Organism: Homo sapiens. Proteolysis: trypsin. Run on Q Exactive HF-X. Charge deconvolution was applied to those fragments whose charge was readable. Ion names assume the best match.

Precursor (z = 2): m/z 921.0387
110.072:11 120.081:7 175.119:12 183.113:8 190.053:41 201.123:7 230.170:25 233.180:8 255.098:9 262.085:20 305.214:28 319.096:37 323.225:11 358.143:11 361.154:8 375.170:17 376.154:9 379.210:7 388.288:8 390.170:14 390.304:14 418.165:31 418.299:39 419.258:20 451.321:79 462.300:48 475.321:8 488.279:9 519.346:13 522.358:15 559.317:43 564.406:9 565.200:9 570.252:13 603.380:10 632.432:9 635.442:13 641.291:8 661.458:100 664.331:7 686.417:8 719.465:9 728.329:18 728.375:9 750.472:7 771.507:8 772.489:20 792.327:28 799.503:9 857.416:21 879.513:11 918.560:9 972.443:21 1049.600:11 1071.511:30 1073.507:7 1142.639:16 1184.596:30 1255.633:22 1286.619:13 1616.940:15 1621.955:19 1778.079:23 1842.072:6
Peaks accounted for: 451.32 -> y1, 418.30 -> b1, 305.21 -> cleaved tag, 1142.64 -> b8-CH4SO, 522.36 -> y2, 390.30 -> a1, 635.44 -> y3, 879.51 -> y5, 603.38 -> b3, 799.50 -> b5-CH4SO, 686.42 -> b4-CH4SO, 475.32 -> b2, 750.47 -> y4
Peptide call: [TMTpro]-LGQM[Oxidation]LVEDIAK[TMTpro] (confidence 99%)
Modifications: a TMTpro tag on the N-terminus, oxidation on M4 and a TMTpro tag on K11; Precursor error: +0.2 ppm; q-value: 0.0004; From protein: Glutathione hydrolase 5 proenzyme (GGT5, P36269); Protein positions: 240-250; Species: Homo sapiens; Measured neutral mass: 1840.063 Da; Order not shown by the fragments: M4-V6